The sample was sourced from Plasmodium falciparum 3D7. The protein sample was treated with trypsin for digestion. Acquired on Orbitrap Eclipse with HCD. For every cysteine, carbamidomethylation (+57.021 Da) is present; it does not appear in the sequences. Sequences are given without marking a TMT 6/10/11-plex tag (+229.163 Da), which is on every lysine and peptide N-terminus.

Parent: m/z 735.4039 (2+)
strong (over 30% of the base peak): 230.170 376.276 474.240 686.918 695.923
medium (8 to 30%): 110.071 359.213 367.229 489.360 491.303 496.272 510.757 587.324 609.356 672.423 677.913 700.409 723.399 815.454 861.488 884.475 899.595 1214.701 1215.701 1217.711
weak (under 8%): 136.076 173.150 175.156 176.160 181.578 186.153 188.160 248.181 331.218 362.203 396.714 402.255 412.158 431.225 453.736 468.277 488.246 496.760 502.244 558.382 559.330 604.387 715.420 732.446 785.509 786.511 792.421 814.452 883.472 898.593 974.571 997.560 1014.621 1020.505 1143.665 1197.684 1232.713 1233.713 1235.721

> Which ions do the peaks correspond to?
* 230.170 = tag ion
* 331.218 = a1
* 359.213 = b1
* 376.276 = y1
* 474.240 = b2
* 489.360 = y2
* 558.382 = y3-H3PO4
* 559.330 = a3
* 587.324 = b3
* 672.423 = y4-H3PO4
* 700.409 = b4
* 785.509 = y5-H3PO4
* 814.452 = b5
* 898.593 = y6-H3PO4

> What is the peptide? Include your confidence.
{"EDLINS(ph)LK": "very high"}

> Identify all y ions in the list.
y1 and y2.

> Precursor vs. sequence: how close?
The deviation from the calculated m/z of 735.4045 is -0.8 ppm.

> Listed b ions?
b1, b2, b3, b4 and b5.